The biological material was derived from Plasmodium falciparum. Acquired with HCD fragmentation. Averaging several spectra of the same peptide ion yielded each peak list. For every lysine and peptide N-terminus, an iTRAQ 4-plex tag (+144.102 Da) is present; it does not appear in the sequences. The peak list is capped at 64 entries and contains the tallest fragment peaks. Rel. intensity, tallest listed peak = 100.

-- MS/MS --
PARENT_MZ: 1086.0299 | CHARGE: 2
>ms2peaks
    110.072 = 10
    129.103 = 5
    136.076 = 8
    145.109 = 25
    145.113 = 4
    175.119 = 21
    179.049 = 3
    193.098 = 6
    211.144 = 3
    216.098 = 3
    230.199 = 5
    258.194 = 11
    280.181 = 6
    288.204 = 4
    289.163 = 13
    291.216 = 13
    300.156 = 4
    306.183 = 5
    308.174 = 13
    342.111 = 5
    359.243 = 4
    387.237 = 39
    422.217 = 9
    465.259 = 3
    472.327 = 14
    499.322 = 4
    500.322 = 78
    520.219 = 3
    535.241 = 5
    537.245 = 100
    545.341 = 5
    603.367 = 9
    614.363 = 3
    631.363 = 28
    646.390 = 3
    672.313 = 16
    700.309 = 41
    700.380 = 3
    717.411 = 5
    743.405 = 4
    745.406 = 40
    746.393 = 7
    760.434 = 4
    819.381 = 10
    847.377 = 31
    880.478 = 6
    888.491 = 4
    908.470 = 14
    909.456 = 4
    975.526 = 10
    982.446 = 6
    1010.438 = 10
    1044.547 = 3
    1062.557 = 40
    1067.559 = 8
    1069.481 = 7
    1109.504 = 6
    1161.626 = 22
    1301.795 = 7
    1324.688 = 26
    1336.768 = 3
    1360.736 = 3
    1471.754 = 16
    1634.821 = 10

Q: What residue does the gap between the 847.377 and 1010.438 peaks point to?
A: A gap of 163.061 fits tyrosine (Y), residue mass 163.063.

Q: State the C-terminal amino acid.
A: Arginine, R.

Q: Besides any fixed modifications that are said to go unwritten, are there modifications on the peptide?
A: No, none.

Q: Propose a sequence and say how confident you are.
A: YNDYFYVSSQNTGTVLR - almost certain, 99%

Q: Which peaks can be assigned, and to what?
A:
ion	m/z
y1 +R	175.119
y2 +L	288.204
y5 +GTV	545.341
y6 +T	646.390
y7 +N	760.434
y8 +Q	888.491
y9 +S	975.526
y10 +S	1062.557
y11 +V	1161.626
y12 +Y	1324.688
y13 +F	1471.754
y14 +Y	1634.821
b1 +Y	308.174
b2 +N	422.217
b3 +D	537.245
b4 +Y	700.309
b5 +F	847.377
b6 +Y	1010.438
b7 +V	1109.504
y7-NH3	743.405
y10-H2O	1044.547
b3-NH3	520.219
a1	280.181
a4	672.313
a5	819.381
a6	982.446
SQ internal	216.098
Y immonium	136.076
tag ion	145.109

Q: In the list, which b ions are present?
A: b1, b2, b3, b4, b5, b6 and b7.

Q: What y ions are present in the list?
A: y1, y2, y5, y6, y7, y8, y9, y10, y11, y12, y13 and y14.

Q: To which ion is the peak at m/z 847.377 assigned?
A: The peak at m/z 847.377 is assigned to b5, which represents the first 5 residues (YNDYF), charge 1+.